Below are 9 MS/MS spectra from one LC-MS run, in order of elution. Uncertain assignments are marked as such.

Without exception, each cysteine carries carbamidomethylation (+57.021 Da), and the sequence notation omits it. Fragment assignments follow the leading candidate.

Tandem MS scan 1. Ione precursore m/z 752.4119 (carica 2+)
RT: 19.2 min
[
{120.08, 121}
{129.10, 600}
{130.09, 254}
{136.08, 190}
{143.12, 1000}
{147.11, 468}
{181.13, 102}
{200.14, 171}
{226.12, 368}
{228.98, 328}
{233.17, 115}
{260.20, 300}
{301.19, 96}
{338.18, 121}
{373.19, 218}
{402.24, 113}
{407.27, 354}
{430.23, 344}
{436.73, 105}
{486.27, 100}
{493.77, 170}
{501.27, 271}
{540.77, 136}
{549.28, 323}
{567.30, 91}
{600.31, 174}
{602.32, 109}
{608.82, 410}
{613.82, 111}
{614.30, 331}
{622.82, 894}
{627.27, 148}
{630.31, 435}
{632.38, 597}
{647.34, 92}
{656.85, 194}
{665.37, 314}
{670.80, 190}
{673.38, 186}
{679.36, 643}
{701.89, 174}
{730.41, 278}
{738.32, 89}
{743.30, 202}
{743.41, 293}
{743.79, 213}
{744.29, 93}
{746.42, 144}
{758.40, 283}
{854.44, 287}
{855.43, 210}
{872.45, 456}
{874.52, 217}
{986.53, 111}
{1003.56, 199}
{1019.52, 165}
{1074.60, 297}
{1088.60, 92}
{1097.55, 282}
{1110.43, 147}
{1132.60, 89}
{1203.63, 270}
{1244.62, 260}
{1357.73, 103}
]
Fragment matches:
147.11  y1+ +K
260.20  y2+ +I
407.27  y3+ +F
632.38  y5+ +PQ
746.42  y6+ +N
874.52  y7+ +K
1003.56  y8+ +E
1074.60  y9+ +A
1203.63  y10+ +E
602.32  y10++
673.38  y11++ +K(+14.02)
701.89  y12++ +G
301.19  b3+ +TGK(+14.02)
430.23  b4+ +E
501.27  b5+ +A
630.31  b6+ +E
758.40  b7+ +K
872.45  b8+ +N
436.73  b8++
1097.55  b10+ +PQ
549.28  b10++
1244.62  b11+ +F
622.82  b11++
1357.73  b12+ +I
679.36  b12++
129.10  y1-H2O+
130.09  y1-NH3+
986.53  y8-NH3+
493.77  y8-NH3++
854.44  b8-H2O+
855.43  b8-NH3+
540.77  b10-NH3++
613.82  b11-H2O++
614.30  b11-NH3++
402.24  a4+
730.41  a7+
743.41  precursor-H2O++
200.14  internal-GK(+14.02)
226.12  internal-PQ
373.19  internal-PQF
486.27  internal-PQFI
120.08  imm(F)
Candidate sequences:
- TGK(+14.02)EAEKNPQFIK, probability 0.90
Molecular formula: C67H110N18O21

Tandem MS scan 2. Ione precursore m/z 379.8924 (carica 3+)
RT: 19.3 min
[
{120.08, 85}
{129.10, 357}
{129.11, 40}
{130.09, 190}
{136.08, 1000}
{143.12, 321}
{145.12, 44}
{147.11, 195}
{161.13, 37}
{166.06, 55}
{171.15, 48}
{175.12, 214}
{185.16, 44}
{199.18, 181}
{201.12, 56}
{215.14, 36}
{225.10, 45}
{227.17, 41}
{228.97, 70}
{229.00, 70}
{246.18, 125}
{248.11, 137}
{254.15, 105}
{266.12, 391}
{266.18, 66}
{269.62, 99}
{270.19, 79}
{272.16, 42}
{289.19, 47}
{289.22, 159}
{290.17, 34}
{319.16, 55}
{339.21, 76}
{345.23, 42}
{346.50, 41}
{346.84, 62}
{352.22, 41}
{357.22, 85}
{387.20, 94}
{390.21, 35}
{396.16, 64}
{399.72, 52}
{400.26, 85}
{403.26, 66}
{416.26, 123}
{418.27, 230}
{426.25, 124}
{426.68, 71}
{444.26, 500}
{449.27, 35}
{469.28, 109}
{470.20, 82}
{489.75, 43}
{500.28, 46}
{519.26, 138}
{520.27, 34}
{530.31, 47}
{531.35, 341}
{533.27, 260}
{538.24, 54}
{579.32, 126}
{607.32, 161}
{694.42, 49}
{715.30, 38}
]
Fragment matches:
147.11  y1+ +K
289.22  y2+ +K(+14.02)
145.12  y2++
418.27  y3+ +E
531.35  y4+ +L
266.18  y4++
694.42  y5+ +Y
270.19  b2+ +RL
357.22  b3+ +S
444.26  b4+ +S
607.32  b5+ +Y
129.10  y1-H2O+
130.09  y1-NH3+
400.26  y3-H2O+
201.12  y3-NH3++
339.21  b3-H2O+
426.25  b4-H2O+
129.11  a1+
416.26  a4+
579.32  a5+
254.15  internal-EK(+14.02)-H2O
272.16  internal-EK(+14.02)
136.08  imm(Y)
Candidate sequences:
- RLSSYLEK(+14.02)K, probability 0.90
Molecular formula: C51H88N14O15

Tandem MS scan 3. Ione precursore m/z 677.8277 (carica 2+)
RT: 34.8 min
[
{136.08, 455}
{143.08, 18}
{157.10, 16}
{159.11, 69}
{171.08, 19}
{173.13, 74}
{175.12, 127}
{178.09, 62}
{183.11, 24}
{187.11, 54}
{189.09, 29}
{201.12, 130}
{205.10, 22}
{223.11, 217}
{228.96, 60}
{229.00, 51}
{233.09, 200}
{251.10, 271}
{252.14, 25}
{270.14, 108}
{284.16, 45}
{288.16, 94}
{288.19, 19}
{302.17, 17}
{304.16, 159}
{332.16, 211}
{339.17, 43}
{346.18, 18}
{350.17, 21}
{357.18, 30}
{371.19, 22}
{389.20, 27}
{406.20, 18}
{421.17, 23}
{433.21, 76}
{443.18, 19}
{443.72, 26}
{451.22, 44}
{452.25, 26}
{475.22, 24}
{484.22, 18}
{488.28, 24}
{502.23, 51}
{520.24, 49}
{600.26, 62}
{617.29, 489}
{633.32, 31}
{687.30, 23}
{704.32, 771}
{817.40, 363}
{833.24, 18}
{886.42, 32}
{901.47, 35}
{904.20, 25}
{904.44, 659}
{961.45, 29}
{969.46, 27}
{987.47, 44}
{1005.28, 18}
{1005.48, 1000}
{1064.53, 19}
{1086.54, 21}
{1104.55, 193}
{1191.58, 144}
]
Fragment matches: nothing assigned
Candidate sequences: no confident match

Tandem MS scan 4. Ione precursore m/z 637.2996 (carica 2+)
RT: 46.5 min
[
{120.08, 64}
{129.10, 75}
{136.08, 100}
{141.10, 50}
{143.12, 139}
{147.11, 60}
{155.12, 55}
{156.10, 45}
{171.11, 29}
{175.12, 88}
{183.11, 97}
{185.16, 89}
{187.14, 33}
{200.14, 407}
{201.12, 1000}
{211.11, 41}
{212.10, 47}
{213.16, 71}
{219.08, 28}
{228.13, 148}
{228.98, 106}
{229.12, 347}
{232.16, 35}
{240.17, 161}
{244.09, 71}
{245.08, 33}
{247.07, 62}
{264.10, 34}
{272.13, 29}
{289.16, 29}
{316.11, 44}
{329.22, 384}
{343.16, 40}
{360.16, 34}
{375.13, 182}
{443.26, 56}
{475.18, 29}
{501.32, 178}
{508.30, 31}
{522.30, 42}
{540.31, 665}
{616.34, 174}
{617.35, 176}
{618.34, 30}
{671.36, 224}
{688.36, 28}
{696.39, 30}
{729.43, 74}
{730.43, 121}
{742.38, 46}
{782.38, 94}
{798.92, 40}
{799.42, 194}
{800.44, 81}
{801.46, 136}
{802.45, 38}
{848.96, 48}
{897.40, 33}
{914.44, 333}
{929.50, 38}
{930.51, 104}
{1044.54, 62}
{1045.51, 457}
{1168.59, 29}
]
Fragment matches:
232.16  y2+ +K(+14.02)A
329.22  y3+ +P
443.26  y4+ +N
540.31  y5+ +P
671.36  y6+ +M
799.42  y7+ +Q
914.44  y8+ +D
229.12  b2+ +DI
360.16  b3+ +M
475.18  b4+ +D
782.38  y7-NH3+
897.40  y8-NH3+
211.11  b2-H2O+
201.12  a2+
212.10  internal-PN
219.08  internal-MD-CO
240.17  internal-PK(+14.02)
244.09  internal-DQ
247.07  internal-MD
375.13  internal-MDQ
Candidate sequences:
- DIMDQMPNPK(+14.02)A, probability 0.85
- another sequence or form, probability 0.15
Molecular formula: C53H88N14O18S2

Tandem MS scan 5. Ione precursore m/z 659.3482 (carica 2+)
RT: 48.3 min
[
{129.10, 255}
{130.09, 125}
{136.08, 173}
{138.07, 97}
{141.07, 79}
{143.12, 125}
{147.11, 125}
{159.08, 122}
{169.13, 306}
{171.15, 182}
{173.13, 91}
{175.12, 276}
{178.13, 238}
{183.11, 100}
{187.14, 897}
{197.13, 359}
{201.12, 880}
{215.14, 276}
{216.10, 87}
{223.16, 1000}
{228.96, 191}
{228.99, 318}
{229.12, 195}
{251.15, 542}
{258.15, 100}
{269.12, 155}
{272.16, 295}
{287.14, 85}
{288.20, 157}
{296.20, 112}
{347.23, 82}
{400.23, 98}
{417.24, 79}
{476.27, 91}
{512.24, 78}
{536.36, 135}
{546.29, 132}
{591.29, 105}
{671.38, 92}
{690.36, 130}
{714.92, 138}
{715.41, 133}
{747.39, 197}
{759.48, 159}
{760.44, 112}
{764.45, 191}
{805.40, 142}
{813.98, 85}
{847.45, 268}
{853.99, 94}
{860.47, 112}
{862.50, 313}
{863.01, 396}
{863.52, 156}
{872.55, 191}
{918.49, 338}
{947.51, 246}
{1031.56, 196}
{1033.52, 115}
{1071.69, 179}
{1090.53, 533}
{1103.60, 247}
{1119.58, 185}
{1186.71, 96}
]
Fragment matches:
147.11  y1+ +K
476.27  y4+ +SIE
591.29  y5+ +D
690.36  y6+ +V
805.40  y7+ +D
918.49  y8+ +L
1031.56  y9+ +L
159.08  b2+ +AS
287.14  b3+ +Q
129.10  y1-H2O+
130.09  y1-NH3+
258.15  y2-H2O+
141.07  b2-H2O+
269.12  b3-H2O+
Candidate sequences:
- ASQLLDVDSIEK, probability 0.90
Molecular formula: C56H96N14O22

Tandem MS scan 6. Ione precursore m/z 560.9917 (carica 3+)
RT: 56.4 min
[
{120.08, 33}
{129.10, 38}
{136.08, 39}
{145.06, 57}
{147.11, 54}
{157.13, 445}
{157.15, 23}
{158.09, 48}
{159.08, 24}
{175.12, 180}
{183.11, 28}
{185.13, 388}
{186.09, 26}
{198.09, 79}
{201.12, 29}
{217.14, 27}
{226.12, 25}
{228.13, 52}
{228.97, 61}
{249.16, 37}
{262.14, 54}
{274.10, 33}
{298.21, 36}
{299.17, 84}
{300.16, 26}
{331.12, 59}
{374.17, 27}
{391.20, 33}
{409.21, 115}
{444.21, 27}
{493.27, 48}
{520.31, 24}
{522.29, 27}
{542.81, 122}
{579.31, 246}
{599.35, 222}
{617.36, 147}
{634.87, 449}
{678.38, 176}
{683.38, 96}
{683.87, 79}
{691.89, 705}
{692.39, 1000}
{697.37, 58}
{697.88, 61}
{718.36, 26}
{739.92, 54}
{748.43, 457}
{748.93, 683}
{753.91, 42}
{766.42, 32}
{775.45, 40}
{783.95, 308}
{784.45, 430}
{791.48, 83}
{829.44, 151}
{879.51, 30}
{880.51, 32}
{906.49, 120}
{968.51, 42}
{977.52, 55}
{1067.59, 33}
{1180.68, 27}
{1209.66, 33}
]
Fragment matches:
175.12  y1+ +R
391.20  y3+ +SE
617.36  y5+ +II
829.44  y7+ +PD
493.27  y8++ +R
542.81  y9++ +V
599.35  y10++ +L
634.87  y11++ +A
692.39  y12++ +N(+0.98)
748.93  y13++ +I
784.45  y14++ +A
185.13  b2+ +LA
298.21  b3+ +I
158.09  y1-NH3+
374.17  y3-NH3+
968.51  y8-NH3+
1067.59  y9-NH3+
1180.68  y10-NH3+
683.38  y12-H2O++
683.87  y12-NH3++
739.92  y13-H2O++
775.45  y14-H2O++
157.13  a2+
183.11  internal-IS-H2O
201.12  internal-IS
300.16  internal-AIN(+0.98)
Candidate sequences:
- LAIN(+0.98)ALVRPDIISER, probability 0.98
Molecular formula: C74H129N21O23

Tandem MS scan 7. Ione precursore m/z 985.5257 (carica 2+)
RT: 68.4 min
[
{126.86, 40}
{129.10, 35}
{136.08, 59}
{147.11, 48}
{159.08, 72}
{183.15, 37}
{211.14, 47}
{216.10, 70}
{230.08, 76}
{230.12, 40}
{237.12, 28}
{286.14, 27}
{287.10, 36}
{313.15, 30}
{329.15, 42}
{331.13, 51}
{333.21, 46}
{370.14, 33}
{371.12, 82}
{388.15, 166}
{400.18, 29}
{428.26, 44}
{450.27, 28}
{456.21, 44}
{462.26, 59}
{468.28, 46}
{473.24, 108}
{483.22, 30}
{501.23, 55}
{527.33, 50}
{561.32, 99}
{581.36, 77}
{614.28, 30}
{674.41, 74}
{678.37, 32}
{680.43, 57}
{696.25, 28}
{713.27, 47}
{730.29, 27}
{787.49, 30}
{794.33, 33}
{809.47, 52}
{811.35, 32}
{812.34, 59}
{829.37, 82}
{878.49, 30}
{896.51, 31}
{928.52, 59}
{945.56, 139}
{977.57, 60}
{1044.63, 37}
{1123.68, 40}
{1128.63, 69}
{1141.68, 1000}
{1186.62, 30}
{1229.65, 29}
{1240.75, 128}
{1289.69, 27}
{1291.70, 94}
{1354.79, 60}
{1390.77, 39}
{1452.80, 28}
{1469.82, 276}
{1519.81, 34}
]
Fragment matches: nothing assigned
Candidate sequences: not identified

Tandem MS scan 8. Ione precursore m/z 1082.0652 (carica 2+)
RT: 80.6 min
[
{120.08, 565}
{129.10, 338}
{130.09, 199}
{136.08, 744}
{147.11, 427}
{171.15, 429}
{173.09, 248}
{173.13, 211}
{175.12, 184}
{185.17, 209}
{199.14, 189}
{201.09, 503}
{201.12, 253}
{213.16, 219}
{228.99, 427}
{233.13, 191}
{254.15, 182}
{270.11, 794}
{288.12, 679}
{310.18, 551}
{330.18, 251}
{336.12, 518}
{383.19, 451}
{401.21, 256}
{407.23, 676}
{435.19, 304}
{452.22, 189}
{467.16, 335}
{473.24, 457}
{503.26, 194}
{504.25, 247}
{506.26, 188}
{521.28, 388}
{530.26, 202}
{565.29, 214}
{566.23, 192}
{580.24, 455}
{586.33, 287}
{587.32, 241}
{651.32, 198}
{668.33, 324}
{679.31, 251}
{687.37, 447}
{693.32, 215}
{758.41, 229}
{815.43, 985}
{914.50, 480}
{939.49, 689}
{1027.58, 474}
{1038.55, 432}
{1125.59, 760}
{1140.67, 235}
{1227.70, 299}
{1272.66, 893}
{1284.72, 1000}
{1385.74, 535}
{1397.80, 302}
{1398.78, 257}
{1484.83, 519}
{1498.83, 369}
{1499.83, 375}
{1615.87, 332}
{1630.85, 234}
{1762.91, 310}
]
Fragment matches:
147.11  y1+ +K
310.18  y2+ +Y
407.23  y3+ +P
521.28  y4+ +N
668.33  y5+ +F
939.49  y8+ +GTL
1125.59  y10+ +SV
1272.66  y11+ +F
1385.74  y12+ +L
1498.83  y13+ +L
815.43  y14++ +M
199.14  b2+ +VV
1038.55  b9+
129.10  y1-H2O+
130.09  y1-NH3+
503.26  y4-H2O+
504.25  y4-NH3+
651.32  y5-NH3+
171.15  a2+
336.12  internal-N(+0.98)GY
435.19  internal-VN(+0.98)GY
467.16  internal-N(+0.98)GYM
120.08  imm(F)
136.08  imm(Y)
1499.83  y13+ M+1
Candidate sequences:
- VVN(+0.98)GYMLLFSVGTLFNPYK, probability 0.70
- another sequence or form, probability 0.30

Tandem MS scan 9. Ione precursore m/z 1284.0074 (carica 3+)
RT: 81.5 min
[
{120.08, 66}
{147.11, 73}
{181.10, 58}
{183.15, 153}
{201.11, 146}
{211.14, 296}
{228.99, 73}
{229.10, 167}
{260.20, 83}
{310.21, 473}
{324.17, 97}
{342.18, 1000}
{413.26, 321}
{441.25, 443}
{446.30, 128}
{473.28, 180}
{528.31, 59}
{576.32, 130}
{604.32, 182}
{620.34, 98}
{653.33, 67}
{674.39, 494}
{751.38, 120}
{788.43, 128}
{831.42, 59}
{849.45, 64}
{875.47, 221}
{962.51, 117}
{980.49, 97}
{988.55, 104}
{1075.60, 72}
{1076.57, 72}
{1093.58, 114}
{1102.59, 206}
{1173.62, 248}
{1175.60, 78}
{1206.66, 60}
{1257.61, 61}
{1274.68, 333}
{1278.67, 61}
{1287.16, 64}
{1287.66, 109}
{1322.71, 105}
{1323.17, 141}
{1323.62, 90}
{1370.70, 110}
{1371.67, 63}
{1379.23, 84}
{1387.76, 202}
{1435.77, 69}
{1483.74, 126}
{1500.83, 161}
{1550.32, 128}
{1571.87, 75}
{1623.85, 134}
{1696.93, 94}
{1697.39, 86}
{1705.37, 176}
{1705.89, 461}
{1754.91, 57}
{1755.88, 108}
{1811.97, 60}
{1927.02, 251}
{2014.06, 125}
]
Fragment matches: nothing assigned
Candidate sequences: none found

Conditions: Sample details: organism: Metallosphaera javensis; material: whole cells; treatment: none (host monoculture). The peptides result from digestion with trypsin. Fragmentation was carried out by HCD, with Orbitrap Exploris 480 as the instrument.